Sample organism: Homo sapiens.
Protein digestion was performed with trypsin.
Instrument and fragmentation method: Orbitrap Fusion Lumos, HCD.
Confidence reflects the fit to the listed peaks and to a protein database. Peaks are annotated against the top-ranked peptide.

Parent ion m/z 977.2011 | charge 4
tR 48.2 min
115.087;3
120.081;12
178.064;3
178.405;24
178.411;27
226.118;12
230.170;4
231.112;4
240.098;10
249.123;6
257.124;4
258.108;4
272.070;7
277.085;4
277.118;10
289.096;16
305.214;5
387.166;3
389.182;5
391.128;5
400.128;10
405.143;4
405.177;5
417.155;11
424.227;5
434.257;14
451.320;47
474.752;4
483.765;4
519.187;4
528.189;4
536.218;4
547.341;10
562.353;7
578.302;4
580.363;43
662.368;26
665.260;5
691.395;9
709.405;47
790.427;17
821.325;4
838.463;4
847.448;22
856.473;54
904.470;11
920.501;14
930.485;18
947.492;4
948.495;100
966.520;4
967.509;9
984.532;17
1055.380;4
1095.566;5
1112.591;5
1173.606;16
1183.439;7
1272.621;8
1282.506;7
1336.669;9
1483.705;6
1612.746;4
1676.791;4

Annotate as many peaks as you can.
y1+ 451.320; y2+ 580.363; y3+ 709.405; y4+ 856.473; y5+ 984.532; y6+ 1112.591; y7+ 1272.621; y10+ 1676.791; b1+ 434.257; b2+ 547.341; b3+ 662.368; b4+ 790.427; b5+ 847.448; b6+ 948.495; b8+ 1173.606; b9+ 1336.669; b10+ 1483.705; b11+ 1612.746; y2-H2O+ 562.353; y3-H2O+ 691.395; y4-H2O+ 838.463; y5-H2O+ 966.520; y5-NH3+ 967.509; y5-H2O++ 483.765; y6-NH3+ 1095.566; b6-H2O+ 930.485; a6+ 920.501; internal PQ 226.118; internal EQ-H2O 240.098; internal FE-CO 249.123; internal QQ 257.124; internal EQ 258.108; internal M[Oxidation]E 277.085; internal FE 277.118; internal QC[Carbamidomethyl] 289.096; internal FEQ-H2O 387.166; internal PQY 389.182; internal M[Oxidation]EN 391.128; internal M[Oxidation]EQ 405.143; internal FEQ 405.177; internal QC[Carbamidomethyl]Q 417.155; internal NM[Oxidation]EQ 519.187; internal PQYM[Oxidation] 536.218; internal PQYM[Oxidation]E 665.260; imm. F 120.081; cleaved tag 305.214

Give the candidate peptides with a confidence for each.
[TMTpro]-ELDQGTPQYM[Oxidation]ENM[Oxidation]EQVFEQC[Carbamidomethyl]QQFEEK[TMTpro] (0.99)

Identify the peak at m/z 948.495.
m/z: 948.495 | Ion: b6+ | Description: the first 6 residues (ELDQGT), charge 1+

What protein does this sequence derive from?
Protein kinase C and casein kinase substrate in neurons protein 2 (PACSIN2, Q9UNF0), residues 214 to 239.

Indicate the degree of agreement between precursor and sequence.
That is an error of +0.7 ppm, since the calculated m/z is 977.2005.